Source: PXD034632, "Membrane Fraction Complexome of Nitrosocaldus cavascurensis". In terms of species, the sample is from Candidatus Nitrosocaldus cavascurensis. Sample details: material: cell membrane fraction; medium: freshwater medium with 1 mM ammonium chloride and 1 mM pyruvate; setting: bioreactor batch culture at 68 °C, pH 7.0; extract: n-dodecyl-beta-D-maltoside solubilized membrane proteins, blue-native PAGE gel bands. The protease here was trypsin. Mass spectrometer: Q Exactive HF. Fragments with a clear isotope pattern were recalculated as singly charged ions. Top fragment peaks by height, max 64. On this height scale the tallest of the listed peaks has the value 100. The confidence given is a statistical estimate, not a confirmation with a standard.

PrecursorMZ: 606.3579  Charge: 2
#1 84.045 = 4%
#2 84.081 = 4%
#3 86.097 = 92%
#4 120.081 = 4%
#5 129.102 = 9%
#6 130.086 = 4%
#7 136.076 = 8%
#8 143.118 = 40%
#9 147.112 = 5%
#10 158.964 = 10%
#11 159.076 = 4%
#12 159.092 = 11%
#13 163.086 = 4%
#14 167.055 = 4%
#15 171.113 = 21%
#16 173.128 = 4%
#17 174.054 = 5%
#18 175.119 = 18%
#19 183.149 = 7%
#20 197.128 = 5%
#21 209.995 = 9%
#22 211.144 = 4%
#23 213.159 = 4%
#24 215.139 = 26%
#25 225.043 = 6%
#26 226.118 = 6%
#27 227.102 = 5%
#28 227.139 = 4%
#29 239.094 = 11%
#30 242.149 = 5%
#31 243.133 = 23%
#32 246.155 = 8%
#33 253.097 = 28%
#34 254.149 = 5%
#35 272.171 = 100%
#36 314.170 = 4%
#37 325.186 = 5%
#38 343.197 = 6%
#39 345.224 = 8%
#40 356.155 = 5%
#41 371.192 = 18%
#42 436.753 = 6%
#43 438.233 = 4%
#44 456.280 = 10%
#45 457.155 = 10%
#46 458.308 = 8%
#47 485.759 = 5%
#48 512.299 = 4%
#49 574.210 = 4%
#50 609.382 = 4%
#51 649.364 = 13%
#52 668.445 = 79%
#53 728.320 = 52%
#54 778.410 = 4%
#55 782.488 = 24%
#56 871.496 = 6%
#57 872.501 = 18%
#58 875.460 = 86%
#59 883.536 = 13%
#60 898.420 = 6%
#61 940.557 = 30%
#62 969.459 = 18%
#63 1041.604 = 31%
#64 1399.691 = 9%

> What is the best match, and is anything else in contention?
GITGTNPLLVAR
Posterior probability: 0.99
Alternative assignments: n/a

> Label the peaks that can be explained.
y1 = 175.119; y2 = 246.155; y3 = 345.224; y4 = 458.308; y6 = 668.445; y7 = 782.488; y8 = 883.536; y9 = 940.557; y10 = 1041.604; b2 = 171.113; y10-H2O^2 = 512.299; b3-H2O = 254.149; a2 = 143.118; internal NPL = 325.186; L/I immonium = 86.097

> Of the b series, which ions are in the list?
b2.

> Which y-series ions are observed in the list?
y1, y2, y3, y4, y6, y7, y8, y9 and y10.

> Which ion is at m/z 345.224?
That's y3 at m/z 345.224, in other words the last 3 residues (VAR), charge 1+.

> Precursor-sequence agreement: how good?
Calculated m/z: 606.3590; error: -1.8 ppm.